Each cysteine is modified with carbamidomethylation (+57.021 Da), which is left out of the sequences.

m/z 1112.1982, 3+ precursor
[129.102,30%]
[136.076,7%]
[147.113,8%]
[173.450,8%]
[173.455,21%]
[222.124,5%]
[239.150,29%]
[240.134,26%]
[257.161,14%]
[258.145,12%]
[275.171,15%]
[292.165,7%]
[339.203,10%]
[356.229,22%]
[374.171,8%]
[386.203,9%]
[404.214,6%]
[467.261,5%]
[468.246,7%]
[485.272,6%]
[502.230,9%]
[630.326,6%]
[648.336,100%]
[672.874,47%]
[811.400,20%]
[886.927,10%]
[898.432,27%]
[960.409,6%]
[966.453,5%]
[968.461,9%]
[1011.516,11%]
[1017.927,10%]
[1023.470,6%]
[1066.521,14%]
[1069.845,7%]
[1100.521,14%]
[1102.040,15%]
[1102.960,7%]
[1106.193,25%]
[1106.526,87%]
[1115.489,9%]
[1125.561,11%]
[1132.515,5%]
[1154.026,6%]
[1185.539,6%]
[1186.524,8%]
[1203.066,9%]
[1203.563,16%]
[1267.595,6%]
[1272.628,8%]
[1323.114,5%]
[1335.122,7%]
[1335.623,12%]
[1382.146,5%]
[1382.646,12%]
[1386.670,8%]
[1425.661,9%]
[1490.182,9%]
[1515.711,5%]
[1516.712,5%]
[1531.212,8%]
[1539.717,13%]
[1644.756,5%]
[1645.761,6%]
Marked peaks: 129.102 = y1-H2O | 136.076 = Imm-Y | 147.113 = y1 | 239.150 = b2-H2O | 240.134 = b2-NH3 | 257.161 = b2 | 258.145 = y2-NH3 | 275.171 = y2 | 292.165 = YK internal | 339.203 = b3-NH3 | 356.229 = b3 | 374.171 = PFE internal | 386.203 = y3-H2O | 404.214 = y3 | 467.261 = b4-H2O | 468.246 = b4-NH3 | 485.272 = b4 | 502.230 = PFEQ internal | 630.326 = y5-H2O | 648.336 = y5 | 811.400 = y6 | 886.927 = y14²⁺ | 898.432 = y7 | 966.453 = b17-NH3²⁺ | 968.461 = y15²⁺ | 1011.516 = y8 | 1023.470 = b18-NH3²⁺ | 1066.521 = y17²⁺ | 1102.040 = y18²⁺ | 1106.193 = parent-H2O³⁺ | 1106.526 = parent-NH3³⁺ | 1115.489 = b10-NH3 | 1125.561 = y9 | 1132.515 = b10 | 1154.026 = b20-NH3²⁺ | 1185.539 = b11-H2O | 1186.524 = b11-NH3 | 1203.066 = y20²⁺ | 1203.563 = y20²⁺ iso1 | 1267.595 = y21²⁺ | 1272.628 = y10 | 1323.114 = y22-NH3²⁺ | 1335.122 = b23-H2O²⁺ | 1335.623 = b23-NH3²⁺ | 1382.146 = y23²⁺ | 1382.646 = b13-NH3 | 1386.670 = y11 | 1425.661 = y24²⁺ | 1490.182 = y25²⁺ | 1515.711 = y12 | 1516.712 = y12 iso1 | 1531.212 = y26-NH3²⁺ | 1539.717 = y26²⁺ | 1644.756 = y13 | 1645.761 = y13 iso1
Proposed peptide: QKVESTQESDAPVYKEENFNLSYPFEQK (0.99)
Mods: none | Elemental formula: C148H220N36O52 | Calculated monoisotopic mass: 3333.5677 Da | Precursor error: +1.5 ppm | Matched intensity: 86% | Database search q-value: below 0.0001 | Source protein: Metalloprotease (SMUL_2227, A0AA86E027) | Location: 361-388 | Protein's organism: Sulfurospirillum multivorans | Neutral mass: 3333.573 Da

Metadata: Organisms in this study: Sulfurospirillum multivorans and Sulfurospirillum cavolei NBRC 109482. Cleaved with trypsin. Measured on Orbitrap Fusion (HCD).